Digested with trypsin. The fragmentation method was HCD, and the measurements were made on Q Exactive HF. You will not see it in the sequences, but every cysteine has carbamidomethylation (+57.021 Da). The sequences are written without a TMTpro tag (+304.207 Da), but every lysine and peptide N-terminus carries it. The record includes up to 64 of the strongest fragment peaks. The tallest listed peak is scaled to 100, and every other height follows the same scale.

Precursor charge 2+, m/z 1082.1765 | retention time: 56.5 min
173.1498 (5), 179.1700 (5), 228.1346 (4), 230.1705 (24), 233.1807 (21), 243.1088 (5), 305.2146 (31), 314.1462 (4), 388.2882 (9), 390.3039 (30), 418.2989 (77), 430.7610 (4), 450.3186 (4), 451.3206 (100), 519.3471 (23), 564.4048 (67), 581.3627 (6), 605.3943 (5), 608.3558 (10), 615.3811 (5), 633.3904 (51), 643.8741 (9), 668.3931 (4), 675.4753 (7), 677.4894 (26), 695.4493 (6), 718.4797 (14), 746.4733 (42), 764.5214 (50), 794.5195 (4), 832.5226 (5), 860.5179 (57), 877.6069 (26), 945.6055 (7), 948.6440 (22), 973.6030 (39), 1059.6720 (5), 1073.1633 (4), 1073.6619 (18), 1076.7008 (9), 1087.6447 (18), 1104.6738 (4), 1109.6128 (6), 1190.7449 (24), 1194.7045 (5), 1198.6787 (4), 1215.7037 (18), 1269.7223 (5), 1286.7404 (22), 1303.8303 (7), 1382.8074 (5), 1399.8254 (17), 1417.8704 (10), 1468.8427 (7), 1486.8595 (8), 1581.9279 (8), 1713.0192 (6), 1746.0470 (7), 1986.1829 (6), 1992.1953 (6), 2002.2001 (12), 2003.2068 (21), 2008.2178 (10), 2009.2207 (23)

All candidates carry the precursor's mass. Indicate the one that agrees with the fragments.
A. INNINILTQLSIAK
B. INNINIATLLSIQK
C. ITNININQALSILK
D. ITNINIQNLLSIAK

C, that is, ITNININQALSILK.

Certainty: 99%
Assigned peaks: 228.1346 (internal-NI), 243.1088 (internal-NQ), 305.2146 (tag ion), 314.1462 (internal-NQA), 390.3039 (a1), 418.2989 (b1), 451.3206 (y1), 519.3471 (b2), 564.4048 (y2), 605.3943 (a3), 615.3811 (b3-H2O), 633.3904 (b3), 677.4894 (y3), 718.4797 (a4), 746.4733 (b4), 764.5214 (y4), 832.5226 (a5), 860.5179 (b5), 877.6069 (y5), 945.6055 (a6), 948.6440 (y6), 973.6030 (b6), 1059.6720 (y7-NH3), 1073.1633 (p-H2O²⁺), 1073.6619 (p-NH3²⁺), 1076.7008 (y7), 1087.6447 (b7), 1190.7449 (y8), 1198.6787 (b8-NH3), 1215.7037 (b8), 1269.7223 (b9-NH3), 1286.7404 (b9), 1303.8303 (y9), 1382.8074 (b10-NH3), 1399.8254 (b10), 1417.8704 (y10), 1468.8427 (b11-H2O), 1486.8595 (b11), 1581.9279 (b12-H2O), 1713.0192 (b13), 1746.0470 (y13)